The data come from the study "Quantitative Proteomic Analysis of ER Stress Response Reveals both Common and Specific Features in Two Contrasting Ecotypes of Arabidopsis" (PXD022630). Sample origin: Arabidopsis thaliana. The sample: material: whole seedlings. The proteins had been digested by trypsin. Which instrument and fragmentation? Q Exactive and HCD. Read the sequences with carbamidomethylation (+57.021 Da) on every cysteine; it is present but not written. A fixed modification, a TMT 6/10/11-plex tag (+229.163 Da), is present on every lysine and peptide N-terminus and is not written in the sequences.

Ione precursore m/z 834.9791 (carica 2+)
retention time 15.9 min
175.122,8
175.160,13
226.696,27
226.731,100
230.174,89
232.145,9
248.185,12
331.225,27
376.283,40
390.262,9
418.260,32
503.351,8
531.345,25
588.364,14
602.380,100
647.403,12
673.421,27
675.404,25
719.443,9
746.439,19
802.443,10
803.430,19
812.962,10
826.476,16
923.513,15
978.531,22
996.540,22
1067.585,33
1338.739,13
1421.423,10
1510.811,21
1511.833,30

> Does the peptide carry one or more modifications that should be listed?
No reportable modification.

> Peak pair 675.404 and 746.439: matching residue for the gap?
The spacing comes out at 71.035. That corresponds to alanine (A), residue mass 71.037.

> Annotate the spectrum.
y1 +K: 376.283
y3 +PE: 602.380
y4 +A: 673.421
y6 +SY: 923.513
y11: 1338.739
b1 +T: 331.225
b2 +S: 418.260
b3 +L: 531.345
b4 +G: 588.364
b5 +S: 675.404
b6 +A: 746.439
b8 +SY: 996.540
b9 +A: 1067.585
b8-H2O: 978.531
a2: 390.262
a3: 503.351
a5: 647.403
prec-NH3^2: 826.476
intact tag: 230.174

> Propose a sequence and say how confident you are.
1) TSLGSASYAPEK [99%]

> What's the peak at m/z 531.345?
m/z 531.345, ion b3, the first 3 residues (TSL), charge 1+.

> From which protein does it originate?
AP-1 complex subunit mu-2 (AP1M2, O22715), residues 330 to 341 (shared; other genes: 2).

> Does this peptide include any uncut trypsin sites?
No missed cleavages.

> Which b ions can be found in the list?
b1, b2, b3, b4, b5, b6, b8 and b9.